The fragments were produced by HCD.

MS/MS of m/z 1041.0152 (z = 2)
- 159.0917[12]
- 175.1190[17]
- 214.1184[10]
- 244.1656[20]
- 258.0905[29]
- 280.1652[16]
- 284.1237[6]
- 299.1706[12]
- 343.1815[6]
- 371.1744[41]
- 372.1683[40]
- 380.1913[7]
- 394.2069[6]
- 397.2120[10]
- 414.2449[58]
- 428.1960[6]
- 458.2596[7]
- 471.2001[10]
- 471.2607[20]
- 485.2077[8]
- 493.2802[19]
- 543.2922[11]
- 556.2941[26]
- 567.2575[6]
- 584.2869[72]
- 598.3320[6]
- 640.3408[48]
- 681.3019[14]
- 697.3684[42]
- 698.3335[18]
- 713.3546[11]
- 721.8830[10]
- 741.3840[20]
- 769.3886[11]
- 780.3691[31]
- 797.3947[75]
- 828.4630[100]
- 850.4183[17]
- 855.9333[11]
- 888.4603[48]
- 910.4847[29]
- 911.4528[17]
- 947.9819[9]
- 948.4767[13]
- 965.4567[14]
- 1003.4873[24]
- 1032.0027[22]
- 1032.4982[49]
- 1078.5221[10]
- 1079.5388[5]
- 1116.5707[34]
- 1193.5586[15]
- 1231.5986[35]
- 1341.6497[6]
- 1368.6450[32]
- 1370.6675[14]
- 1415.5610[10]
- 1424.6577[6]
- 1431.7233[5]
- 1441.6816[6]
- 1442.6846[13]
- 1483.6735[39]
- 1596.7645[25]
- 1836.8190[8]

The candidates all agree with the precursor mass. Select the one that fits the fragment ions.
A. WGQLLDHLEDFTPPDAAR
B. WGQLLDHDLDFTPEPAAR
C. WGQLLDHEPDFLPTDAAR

Answer: B (WGQLLDHDLDFTPEPAAR).

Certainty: 90%
Ions assigned: 414.2449 = y4+; 1032.4982 = precursor-NH3++; 888.4603 = y8+; 640.3408 = y6+; 372.1683 = b3+; 1483.6735 = y13+; 1231.5986 = y11+; 1116.5707 = y10+; 1368.6450 = y12+; 1596.7645 = y14+; 1003.4873 = y9+; 1032.0027 = precursor-H2O++; 741.3840 = y7+; 175.1190 = y1+; 850.4183 = b7+; 1193.5586 = b10+; 965.4567 = b8+; 948.4767 = y17++ iso1; 159.0917 = immonium W; 299.1706 = int(GQL); 543.2922 = y5+; 713.3546 = b6+; 1078.5221 = b9+; 397.2120 = y4-NH3+; 947.9819 = y17++; 598.3320 = b5+; 1424.6577 = b12-NH3+; 1441.6816 = b12+